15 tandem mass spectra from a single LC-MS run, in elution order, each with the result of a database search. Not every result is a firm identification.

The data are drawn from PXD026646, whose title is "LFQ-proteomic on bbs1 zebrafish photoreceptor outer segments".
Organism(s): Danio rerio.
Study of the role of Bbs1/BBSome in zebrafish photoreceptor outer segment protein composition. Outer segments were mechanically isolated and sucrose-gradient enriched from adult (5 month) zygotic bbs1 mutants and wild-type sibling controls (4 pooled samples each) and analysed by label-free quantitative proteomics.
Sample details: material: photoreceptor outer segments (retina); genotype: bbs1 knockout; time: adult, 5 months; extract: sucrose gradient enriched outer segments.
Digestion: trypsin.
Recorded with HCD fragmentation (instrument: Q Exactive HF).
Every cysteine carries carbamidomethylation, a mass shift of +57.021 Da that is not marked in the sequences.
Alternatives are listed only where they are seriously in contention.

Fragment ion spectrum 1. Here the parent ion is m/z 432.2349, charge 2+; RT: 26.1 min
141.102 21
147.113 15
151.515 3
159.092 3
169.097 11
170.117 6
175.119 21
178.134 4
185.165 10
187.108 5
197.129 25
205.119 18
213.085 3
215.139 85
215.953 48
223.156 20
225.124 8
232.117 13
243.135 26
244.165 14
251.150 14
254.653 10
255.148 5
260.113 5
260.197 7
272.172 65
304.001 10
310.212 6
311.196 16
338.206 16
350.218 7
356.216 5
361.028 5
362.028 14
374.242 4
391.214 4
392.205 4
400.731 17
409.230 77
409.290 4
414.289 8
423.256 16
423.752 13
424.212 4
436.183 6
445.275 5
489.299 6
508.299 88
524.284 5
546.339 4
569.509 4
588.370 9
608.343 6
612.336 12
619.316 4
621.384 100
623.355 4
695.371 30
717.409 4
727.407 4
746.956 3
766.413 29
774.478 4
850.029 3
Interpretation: PASYANIK
Reliability: fairly high, 90%
Fragment assignments:
| m/z | ion |
|---|---|
| 147.113 | y1 |
| 260.197 | y2 |
| 374.242 | y3 |
| 445.275 | y4 |
| 608.343 | y5 |
| 695.371 | y6 |
| 766.413 | y7 |
| 169.097 | b2 |
| 141.102 | a2 |

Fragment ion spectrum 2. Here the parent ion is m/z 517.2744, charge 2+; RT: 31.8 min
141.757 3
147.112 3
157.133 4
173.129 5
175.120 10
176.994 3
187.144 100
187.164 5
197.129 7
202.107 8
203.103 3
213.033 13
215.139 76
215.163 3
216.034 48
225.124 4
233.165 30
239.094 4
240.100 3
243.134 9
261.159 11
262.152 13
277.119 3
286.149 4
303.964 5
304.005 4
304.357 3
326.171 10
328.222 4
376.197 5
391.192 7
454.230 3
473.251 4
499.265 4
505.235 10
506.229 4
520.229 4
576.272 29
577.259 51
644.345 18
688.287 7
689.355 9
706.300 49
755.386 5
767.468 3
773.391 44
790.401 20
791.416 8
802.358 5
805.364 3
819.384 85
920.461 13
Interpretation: EITLAENSR selected as M+1
Reliability: fairly high, 90%
Fragment assignments:
| m/z | ion |
|---|---|
| 175.120 | y1 |
| 262.152 | y2 |
| 376.197 | y3 |
| 505.235 | y4 |
| 576.272 | y5 |
| 689.355 | y6 |
| 790.401 | y7 |
| 243.134 | b2 |
| 773.391 | y7-NH3 |
| 225.124 | b2-H2O |
| 326.171 | b3-H2O |
| 215.139 | a2 |
| 328.222 | int. ITL |

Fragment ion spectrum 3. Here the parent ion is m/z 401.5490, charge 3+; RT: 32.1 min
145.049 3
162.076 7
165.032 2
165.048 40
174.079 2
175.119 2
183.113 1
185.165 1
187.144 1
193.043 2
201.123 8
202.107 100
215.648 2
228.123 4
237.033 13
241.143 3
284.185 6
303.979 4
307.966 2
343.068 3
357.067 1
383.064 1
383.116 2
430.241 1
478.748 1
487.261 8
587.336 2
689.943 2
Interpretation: DLNNISDVRR selected as M+1
Reliability: medium, 75%
Fragment assignments:
| m/z | ion |
|---|---|
| 175.119 | y1 |
| 215.648 | y3^2 |
| 430.241 | y7^2 |
| 487.261 | y8^2 |
| 478.748 | y8-NH3^2 |
| 201.123 | a2 |

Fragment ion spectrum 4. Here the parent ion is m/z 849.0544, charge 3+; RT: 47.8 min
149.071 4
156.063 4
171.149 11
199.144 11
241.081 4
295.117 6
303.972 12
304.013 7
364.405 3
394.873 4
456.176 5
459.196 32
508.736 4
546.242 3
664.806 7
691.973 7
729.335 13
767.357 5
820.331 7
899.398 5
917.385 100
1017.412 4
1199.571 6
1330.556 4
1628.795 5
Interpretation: VVDSESKPEDLEEAVPGGEDEEGK selected as M+1
Reliability: fairly high, 90%
Fragment assignments:
| m/z | ion |
|---|---|
| 820.331 | y8 |
| 917.385 | y9 |
| 459.196 | y9^2 |
| 199.144 | b2 |
| 1199.571 | b11 |
| 729.335 | b13^2 |
| 171.149 | a2 |

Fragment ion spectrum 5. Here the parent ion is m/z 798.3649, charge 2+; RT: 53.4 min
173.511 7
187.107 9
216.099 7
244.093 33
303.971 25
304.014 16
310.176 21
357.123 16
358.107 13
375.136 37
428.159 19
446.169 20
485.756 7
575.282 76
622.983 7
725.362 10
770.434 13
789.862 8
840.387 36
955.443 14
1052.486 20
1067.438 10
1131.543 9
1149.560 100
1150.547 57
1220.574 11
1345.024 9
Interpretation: QDMAPPGGYGPVDYK selected as M+1
Reliability: fairly high, 90%
Fragment assignments:
| m/z | ion |
|---|---|
| 310.176 | y2 |
| 955.443 | y9 |
| 1052.486 | y10 |
| 1149.560 | y11 |
| 575.282 | y11^2 |
| 1220.574 | y12 |
| 244.093 | b2 |
| 375.136 | b3 |
| 446.169 | b4 |
| 1131.543 | y11-H2O |
| 357.123 | b3-H2O |
| 358.107 | b3-NH3 |
| 428.159 | b4-H2O |
| 216.099 | a2 |

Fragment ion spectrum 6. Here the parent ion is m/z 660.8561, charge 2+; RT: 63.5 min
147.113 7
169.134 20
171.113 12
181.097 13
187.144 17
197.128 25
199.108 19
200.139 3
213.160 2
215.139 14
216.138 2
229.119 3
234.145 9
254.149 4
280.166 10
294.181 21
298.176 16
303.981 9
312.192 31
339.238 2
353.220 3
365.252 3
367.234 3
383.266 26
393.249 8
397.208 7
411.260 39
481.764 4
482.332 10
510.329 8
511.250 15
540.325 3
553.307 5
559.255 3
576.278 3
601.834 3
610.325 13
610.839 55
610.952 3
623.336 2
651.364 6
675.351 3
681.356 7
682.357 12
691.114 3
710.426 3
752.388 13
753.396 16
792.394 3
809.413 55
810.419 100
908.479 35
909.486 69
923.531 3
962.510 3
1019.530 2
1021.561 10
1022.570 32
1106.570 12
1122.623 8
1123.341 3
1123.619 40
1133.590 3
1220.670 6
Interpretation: ITSGPLEAELYK
Reliability: medium, 75%
Fragment assignments:
| m/z | ion |
|---|---|
| 147.113 | y1 |
| 623.336 | y5 |
| 752.388 | y6 |
| 962.510 | y8 |
| 481.764 | y8^2 |
| 1019.530 | y9 |
| 1106.570 | y10 |
| 215.139 | b2 |
| 197.128 | b2-H2O |
| 187.144 | a2 |

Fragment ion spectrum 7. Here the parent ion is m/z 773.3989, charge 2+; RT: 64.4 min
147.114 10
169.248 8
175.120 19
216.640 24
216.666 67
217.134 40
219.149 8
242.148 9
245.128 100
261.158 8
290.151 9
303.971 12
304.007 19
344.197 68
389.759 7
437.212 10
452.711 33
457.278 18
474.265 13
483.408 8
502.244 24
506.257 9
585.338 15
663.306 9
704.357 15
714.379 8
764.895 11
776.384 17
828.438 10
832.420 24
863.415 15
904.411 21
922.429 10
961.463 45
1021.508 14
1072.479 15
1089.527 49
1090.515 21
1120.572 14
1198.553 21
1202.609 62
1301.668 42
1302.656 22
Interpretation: PFVLQEQTEAIDR
Reliability: high, 99%
Fragment assignments:
| m/z | ion |
|---|---|
| 175.120 | y1 |
| 290.151 | y2 |
| 474.265 | y4 |
| 704.357 | y6 |
| 832.420 | y7 |
| 961.463 | y8 |
| 1089.527 | y9 |
| 1202.609 | y10 |
| 1301.668 | y11 |
| 245.128 | b2 |
| 344.197 | b3 |
| 457.278 | b4 |
| 585.338 | b5 |
| 714.379 | b6 |
| 1072.479 | y9-NH3 |
| 217.134 | a2 |
| 764.895 | parent-NH3^2 |
| 242.148 | int. LQ |

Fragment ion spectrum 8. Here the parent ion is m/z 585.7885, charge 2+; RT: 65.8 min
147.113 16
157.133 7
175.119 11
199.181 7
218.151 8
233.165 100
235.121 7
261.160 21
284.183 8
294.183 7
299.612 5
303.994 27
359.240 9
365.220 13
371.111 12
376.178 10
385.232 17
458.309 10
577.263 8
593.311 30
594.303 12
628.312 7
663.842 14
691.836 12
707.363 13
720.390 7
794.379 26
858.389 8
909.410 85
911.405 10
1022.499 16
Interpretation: FLDSNPMFAK selected as M+1
Reliability: high, 99%
Fragment assignments:
| m/z | ion |
|---|---|
| 147.113 | y1 |
| 218.151 | y2 |
| 365.220 | y3 |
| 593.311 | y5 |
| 707.363 | y6 |
| 794.379 | y7 |
| 909.410 | y8 |
| 1022.499 | y9 |
| 261.160 | b2 |
| 577.263 | b5 |
| 233.165 | a2 |

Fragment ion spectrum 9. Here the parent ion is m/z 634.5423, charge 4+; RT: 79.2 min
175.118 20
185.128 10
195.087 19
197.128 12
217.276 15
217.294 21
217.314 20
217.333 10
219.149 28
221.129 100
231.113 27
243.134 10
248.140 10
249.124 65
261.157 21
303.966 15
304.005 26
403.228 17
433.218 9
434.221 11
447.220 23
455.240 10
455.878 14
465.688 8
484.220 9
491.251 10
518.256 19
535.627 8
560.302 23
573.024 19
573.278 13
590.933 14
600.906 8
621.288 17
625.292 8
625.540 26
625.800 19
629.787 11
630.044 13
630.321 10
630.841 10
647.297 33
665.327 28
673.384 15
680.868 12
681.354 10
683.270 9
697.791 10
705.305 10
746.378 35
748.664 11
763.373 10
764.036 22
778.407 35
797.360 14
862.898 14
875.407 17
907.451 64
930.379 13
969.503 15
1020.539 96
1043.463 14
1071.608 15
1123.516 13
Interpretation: QFEYLNHMNPHTFEVEDLDR selected as M+1
Reliability: fairly high, 90%
Fragment assignments:
| m/z | ion |
|---|---|
| 175.118 | y1 |
| 403.228 | y3 |
| 518.256 | y4 |
| 647.297 | y5 |
| 875.407 | y7 |
| 1123.516 | y9 |
| 697.791 | b11-NH3^2 |
| 248.140 | a2 |
| 629.787 | parent-H2O^4 |

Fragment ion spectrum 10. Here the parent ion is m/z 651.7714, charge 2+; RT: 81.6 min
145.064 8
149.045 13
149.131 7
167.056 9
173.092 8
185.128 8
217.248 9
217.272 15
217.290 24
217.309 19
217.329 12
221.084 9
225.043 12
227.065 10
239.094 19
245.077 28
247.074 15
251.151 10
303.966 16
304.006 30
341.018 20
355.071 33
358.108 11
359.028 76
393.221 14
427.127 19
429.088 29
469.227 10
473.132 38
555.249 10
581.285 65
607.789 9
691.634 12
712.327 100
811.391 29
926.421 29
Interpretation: EDMDVMGMAFR selected as M+1
Reliability: high, 99%
Fragment assignments:
| m/z | ion |
|---|---|
| 393.221 | y3 |
| 581.285 | y5 |
| 712.327 | y6 |
| 811.391 | y7 |
| 926.421 | y8 |
| 245.077 | b2 |
| 227.065 | b2-H2O |
| 358.108 | b3-H2O |
| 473.132 | b4-H2O |
| 247.074 | int. DM |

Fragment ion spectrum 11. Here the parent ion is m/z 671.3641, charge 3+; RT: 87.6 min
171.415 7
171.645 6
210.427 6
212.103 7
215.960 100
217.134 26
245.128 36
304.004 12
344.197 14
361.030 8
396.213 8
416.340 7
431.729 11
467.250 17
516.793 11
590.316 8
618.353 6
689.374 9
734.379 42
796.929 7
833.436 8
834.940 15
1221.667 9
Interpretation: PFVPNVHAAVFVPSFQQK
Reliability: fairly high, 90%
Fragment assignments:
| m/z | ion |
|---|---|
| 734.379 | y6 |
| 833.436 | y7 |
| 1221.667 | y11 |
| 834.940 | y15^2 |
| 245.128 | b2 |
| 344.197 | b3 |
| 396.213 | b7^2 |
| 431.729 | b8^2 |
| 467.250 | b9^2 |
| 516.793 | b10^2 |
| 590.316 | b11^2 |
| 796.929 | b15-NH3^2 |
| 217.134 | a2 |
| 212.103 | int. PN |

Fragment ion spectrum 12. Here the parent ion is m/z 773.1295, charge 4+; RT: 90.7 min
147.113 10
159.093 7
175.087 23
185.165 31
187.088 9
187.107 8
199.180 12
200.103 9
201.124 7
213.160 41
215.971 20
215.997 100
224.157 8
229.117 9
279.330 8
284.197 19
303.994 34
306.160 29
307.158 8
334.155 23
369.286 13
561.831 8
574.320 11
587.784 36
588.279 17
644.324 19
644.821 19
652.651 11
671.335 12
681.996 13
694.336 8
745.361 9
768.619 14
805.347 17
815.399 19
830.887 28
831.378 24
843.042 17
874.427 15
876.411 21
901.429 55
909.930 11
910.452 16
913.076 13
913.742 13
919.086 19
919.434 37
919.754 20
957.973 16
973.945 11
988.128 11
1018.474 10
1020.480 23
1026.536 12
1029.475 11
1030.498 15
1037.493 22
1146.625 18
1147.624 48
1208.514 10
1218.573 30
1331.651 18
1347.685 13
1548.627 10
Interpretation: KMDEYVASLHLPTFDAHLTELSDEQAK selected as M+1
Reliability: fairly high, 90%
Fragment assignments:
| m/z | ion |
|---|---|
| 147.113 | y1 |
| 919.434 | y8 |
| 1020.480 | y9 |
| 671.335 | y12^2 |
| 901.429 | y16^2 |
| 957.973 | y17^2 |
| 1037.493 | b9 |
| 587.784 | b10^2 |
| 644.324 | b11^2 |
| 874.427 | b15^2 |
| 909.930 | b16^2 |
| 652.651 | b17^3 |
| 201.124 | y2-NH3 |
| 768.619 | parent-NH3^4 |
| 644.821 | b11^2 M+1 |

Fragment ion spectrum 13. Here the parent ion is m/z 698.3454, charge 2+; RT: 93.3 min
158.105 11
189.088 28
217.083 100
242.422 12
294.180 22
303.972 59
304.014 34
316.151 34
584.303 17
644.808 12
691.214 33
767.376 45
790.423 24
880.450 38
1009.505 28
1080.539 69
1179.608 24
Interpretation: SEVAEICQ(deam)AIFK
Reliability: fairly high, 95%
Fragment assignments:
| m/z | ion |
|---|---|
| 294.180 | y2 |
| 767.376 | y6 |
| 880.450 | y7 |
| 1009.505 | y8 |
| 1080.539 | y9 |
| 1179.608 | y10 |
| 217.083 | b2 |
| 316.151 | b3 |
| 189.088 | a2 |

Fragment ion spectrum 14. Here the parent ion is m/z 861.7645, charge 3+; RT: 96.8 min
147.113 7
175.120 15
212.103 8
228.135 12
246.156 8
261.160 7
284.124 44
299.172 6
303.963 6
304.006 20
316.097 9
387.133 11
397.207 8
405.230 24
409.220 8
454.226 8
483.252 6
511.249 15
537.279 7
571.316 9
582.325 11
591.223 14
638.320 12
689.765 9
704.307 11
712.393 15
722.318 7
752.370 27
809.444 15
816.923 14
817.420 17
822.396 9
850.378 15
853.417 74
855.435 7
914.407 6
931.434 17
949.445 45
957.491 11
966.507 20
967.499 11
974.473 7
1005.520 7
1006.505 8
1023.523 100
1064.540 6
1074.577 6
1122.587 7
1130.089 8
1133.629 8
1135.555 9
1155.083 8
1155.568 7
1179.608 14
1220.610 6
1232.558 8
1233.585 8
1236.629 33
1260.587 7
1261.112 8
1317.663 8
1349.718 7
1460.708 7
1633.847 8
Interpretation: EM(ox)GAFGLQVPADLGGVGLTNTQYAR selected as M+2
Reliability: high, 99%
Fragment assignments:
| m/z | ion |
|---|---|
| 175.120 | y1 |
| 246.156 | y2 |
| 409.220 | y3 |
| 537.279 | y4 |
| 638.320 | y5 |
| 752.370 | y6 |
| 853.417 | y7 |
| 966.507 | y8 |
| 1023.523 | y9 |
| 1122.587 | y10 |
| 1179.608 | y11 |
| 1236.629 | y12 |
| 1349.718 | y13 |
| 816.923 | y16^2 |
| 722.318 | b7 |
| 850.378 | b8 |
| 949.445 | b9 |
| 1232.558 | b12 |
| 1005.520 | y9-H2O |
| 1006.505 | y9-NH3 |
| 316.097 | b3-H2O |
| 387.133 | b4-H2O |
| 591.223 | b6-H2O |
| 704.307 | b7-H2O |
| 931.434 | b9-H2O |
| 228.135 | int. QV |
| 284.124 | int. PAD |
| 299.172 | int. GLQ |
| 397.207 | int. PADL |
| 454.226 | int. PADLG |
| 511.249 | int. PADLGG |
| 817.420 | y16^2 M+1 |

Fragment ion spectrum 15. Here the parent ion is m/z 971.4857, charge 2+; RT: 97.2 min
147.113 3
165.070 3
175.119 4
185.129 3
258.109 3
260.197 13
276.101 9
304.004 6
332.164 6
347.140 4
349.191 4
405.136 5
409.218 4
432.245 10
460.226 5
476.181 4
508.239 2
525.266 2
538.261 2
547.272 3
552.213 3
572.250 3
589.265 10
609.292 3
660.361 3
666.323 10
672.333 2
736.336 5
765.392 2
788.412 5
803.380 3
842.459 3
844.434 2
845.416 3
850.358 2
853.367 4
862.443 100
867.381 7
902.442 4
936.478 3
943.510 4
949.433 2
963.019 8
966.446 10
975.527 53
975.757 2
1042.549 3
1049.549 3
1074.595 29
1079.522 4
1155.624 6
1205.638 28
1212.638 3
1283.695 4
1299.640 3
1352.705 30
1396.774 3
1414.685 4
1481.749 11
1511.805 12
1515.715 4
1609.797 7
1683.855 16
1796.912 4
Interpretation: LAM(ox)QEFMVLPVGAESFR selected as M+1
Reliability: high, 99%
Fragment assignments:
| m/z | ion |
|---|---|
| 175.119 | y1 |
| 409.218 | y3 |
| 538.261 | y4 |
| 609.292 | y5 |
| 666.323 | y6 |
| 765.392 | y7 |
| 862.443 | y8 |
| 975.527 | y9 |
| 1074.595 | y10 |
| 1205.638 | y11 |
| 1352.705 | y12 |
| 1481.749 | y13 |
| 1609.797 | y14 |
| 185.129 | b2 |
| 332.164 | b3 |
| 460.226 | b4 |
| 589.265 | b5 |
| 736.336 | b6 |
| 867.381 | b7 |
| 966.446 | b8 |
| 1079.522 | b9 |
| 844.434 | y8-H2O |
| 845.416 | y8-NH3 |
| 525.266 | b5-CH4SO |
| 672.333 | b6-CH4SO |
| 803.380 | b7-CH4SO |
| 850.358 | b7-NH3 |
| 902.442 | b8-CH4SO |
| 1515.715 | b14-NH3 |
| 258.109 | int. QE |
| 276.101 | int. M(ox)Q |
| 347.140 | int. AM(ox)Q |
| 476.181 | int. AM(ox)QE |
| 552.213 | int. M(ox)QEF |